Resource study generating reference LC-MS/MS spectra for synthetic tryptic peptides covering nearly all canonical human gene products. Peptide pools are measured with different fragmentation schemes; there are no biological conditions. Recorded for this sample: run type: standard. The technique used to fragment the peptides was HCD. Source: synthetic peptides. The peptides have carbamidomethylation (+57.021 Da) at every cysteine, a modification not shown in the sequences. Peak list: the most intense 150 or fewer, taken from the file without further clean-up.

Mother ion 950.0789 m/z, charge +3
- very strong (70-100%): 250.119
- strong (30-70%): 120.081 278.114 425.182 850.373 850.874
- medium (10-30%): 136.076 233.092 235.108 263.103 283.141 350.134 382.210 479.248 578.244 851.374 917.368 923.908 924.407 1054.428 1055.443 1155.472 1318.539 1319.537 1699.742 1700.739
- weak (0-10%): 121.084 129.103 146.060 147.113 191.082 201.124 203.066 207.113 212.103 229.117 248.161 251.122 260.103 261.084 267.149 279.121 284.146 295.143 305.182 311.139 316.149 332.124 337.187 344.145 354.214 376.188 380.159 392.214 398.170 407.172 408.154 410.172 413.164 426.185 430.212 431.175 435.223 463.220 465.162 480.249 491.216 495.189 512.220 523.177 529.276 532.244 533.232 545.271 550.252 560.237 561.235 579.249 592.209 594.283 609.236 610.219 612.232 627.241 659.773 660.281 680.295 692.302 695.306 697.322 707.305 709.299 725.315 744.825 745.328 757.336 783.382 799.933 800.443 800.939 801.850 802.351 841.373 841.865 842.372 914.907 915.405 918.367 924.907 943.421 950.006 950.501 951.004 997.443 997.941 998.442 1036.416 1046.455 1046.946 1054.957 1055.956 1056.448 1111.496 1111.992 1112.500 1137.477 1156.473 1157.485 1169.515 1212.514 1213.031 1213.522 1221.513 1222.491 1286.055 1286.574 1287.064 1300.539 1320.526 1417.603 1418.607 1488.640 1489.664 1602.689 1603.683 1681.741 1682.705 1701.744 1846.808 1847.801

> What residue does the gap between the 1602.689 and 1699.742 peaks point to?
For a gap of 97.053, the match is proline (P), with residue mass 97.053.

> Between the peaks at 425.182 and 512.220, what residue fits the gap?
Observed difference: 87.038. Matching residue: serine (S). Residue mass: 87.032.

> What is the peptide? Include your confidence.
NYFSDIDFFPNAVYTHCYDSSGTK
Match probability: 99%
Competing matches: -

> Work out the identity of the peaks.
120.081 -> imm. F; 121.084 -> imm. F isotope; 129.103 -> y1-H2O; 136.076 -> imm. Y; 147.113 -> y1; 201.124 -> DI-CO internal; 203.066 -> SD internal; 207.113 -> FS-CO internal; 212.103 -> PN internal; 229.117 -> DI internal; 235.108 -> FS internal; 248.161 -> y2; 250.119 -> a2; 251.122 -> a2 isotope; 260.103 -> b2-H2O; 261.084 -> b2-NH3; 263.103 -> DF internal; 267.149 -> FF-CO internal; 278.114 -> b2; 283.141 -> PNA internal; 284.146 -> PNA internal isotope; 295.143 -> FF internal; 305.182 -> y3; 311.139 -> YF internal; 316.149 -> SDI internal; 332.124 -> FSD-H2O internal; 344.145 -> DID internal; 350.134 -> FSD internal; 376.188 -> IDF internal; 380.159 -> YFS-H2O internal; 382.210 -> PNAV internal; 392.214 -> y4; 398.170 -> YFS internal; 407.172 -> b3-H2O; 408.154 -> b3-NH3; 410.172 -> DFF internal; 425.182 -> b3; 426.185 -> b3 isotope; 430.212 -> FPNA internal; 431.175 -> SDID internal; 435.223 -> AVYT internal; 463.220 -> FSDI internal; 479.248 -> y5; 480.249 -> y5 isotope; 491.216 -> DIDF internal; 495.189 -> b4-NH3; 512.220 -> b4; 545.271 -> PNAVY internal; 578.244 -> y10++; 609.236 -> b5-H2O; 610.219 -> b5-NH3; 627.241 -> b5; 659.773 -> y11++; 744.825 -> y13++; 745.328 -> y13++ isotope; 757.336 -> y7; 801.850 -> y14++; 802.351 -> y14++ isotope; 841.373 -> y15-H2O++; 841.865 -> y15-NH3++; 842.372 -> y15-NH3++ isotope; 850.373 -> y15++; 850.874 -> y15++ isotope; 851.374 -> y15++ 2nd isotope; 914.907 -> y16-H2O++; 915.405 -> y16-H2O++ isotope; 917.368 -> y8; 918.367 -> y8 isotope; 923.908 -> y16++; 924.407 -> y16++ isotope; 924.907 -> y16++ 2nd isotope; 997.443 -> y17++; 997.941 -> y17++ isotope; 998.442 -> y17++ 2nd isotope; 1036.416 -> y9-H2O; 1046.455 -> b17++; 1054.428 -> y9; 1054.957 -> y18++; 1111.496 -> y19++; 1111.992 -> y19++ isotope; 1112.500 -> y19++ 2nd isotope; 1155.472 -> y10; 1156.473 -> y10 isotope; 1157.485 -> y10 2nd isotope; 1286.055 -> y22++; 1300.539 -> y11-H2O; 1318.539 -> y11; 1319.537 -> y11 isotope; 1417.603 -> y12; 1418.607 -> y12 isotope; 1488.640 -> y13; 1602.689 -> y14; 1603.683 -> y14 isotope; 1681.741 -> y15-H2O; 1682.705 -> y15-NH3; 1699.742 -> y15; 1700.739 -> y15 isotope; 1701.744 -> y15 2nd isotope; 1846.808 -> y16; 1847.801 -> y16 isotope

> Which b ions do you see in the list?
b2, b3, b4, b5 and b17.

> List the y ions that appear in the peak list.
y1, y2, y3, y4, y5, y7, y8, y9, y10, y11, y12, y13, y14, y15, y16, y17, y18, y19 and y22.

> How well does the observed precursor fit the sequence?
The calculated value is m/z 950.0780, and the resulting error is +0.9 ppm.

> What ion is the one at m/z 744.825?
mz=744.825; ion=y13++; description=the last 13 residues (AVYTHCYDSSGTK), charge 2+